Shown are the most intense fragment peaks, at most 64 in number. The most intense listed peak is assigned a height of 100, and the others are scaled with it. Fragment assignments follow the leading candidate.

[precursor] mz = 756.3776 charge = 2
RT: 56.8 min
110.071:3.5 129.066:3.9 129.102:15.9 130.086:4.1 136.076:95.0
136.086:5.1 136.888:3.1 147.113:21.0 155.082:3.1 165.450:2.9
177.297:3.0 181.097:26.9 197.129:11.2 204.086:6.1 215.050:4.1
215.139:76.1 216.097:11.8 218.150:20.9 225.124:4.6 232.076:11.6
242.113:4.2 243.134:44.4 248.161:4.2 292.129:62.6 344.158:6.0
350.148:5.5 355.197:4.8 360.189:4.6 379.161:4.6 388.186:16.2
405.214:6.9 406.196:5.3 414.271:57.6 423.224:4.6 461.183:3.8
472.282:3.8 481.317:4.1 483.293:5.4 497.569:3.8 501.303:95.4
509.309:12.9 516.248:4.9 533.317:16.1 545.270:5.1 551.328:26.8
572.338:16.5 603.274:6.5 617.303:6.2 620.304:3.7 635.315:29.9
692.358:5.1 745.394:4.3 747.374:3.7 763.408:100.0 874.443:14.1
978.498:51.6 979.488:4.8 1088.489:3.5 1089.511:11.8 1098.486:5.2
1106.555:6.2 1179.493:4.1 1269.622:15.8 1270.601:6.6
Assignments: 147.113: y1 +K | 218.150: y2 +A | 414.271: y4 +PV | 551.328: y5 +H | 763.408: y7 +PD | 978.498: y9 +SQ | 1106.555: y10 +Q | 1269.622: y11 +Y | 635.315: y11^2 | 243.134: b2 +EI | 406.196: b3 +Y | 1098.486: b9 | 129.102: y1-18 | 130.086: y1-17 | 745.394: y7-18 | 874.443: y8-17 | 545.270: y10-17^2 | 225.124: b2-18 | 388.186: b3-18 | 516.248: b4-18 | 603.274: b5-18 | 215.139: a2 | 747.374: p-18^2 | 197.129: internal-PV | 216.097: internal-QS | 292.129: internal-YQ | 344.158: internal-QSQ | 350.148: internal-PDH | 379.161: internal-YQS | 405.214: internal-IYQ | 617.303: internal-PDHPVA | 110.071: imm H | 136.076: imm Y
Best candidate: EIYQSQPDHPVAK (99%)
Modifications: none
Molecular formula: C67H102N18O22
Monoisotopic mass: 1510.7416 Da
Mass error: -0.6 ppm
Intensity explained: 72%
Bond coverage: 8 of 12
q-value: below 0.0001
Precursor neutral mass: 1510.741 Da

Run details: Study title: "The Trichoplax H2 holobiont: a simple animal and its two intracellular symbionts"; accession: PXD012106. Taxonomy: Trichoplax sp. H2. Recorded for this sample: material: whole animals. Cleavage enzyme: trypsin. MS instrument: Q Exactive | fragmentation: HCD.